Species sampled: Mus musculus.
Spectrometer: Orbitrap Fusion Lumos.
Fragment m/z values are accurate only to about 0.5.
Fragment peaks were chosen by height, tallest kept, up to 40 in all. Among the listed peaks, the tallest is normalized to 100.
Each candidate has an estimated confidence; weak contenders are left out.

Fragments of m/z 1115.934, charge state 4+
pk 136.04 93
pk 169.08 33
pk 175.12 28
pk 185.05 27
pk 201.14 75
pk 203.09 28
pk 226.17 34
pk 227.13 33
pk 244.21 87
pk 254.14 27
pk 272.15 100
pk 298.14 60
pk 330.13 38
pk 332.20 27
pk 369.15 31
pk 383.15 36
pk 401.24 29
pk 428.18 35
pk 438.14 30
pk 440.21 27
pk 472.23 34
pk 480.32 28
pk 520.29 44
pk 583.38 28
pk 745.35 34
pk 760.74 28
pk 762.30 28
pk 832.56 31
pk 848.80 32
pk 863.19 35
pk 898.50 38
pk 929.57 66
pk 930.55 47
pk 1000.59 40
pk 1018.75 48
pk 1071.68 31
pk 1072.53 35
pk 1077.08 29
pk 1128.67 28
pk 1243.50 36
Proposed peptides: unknown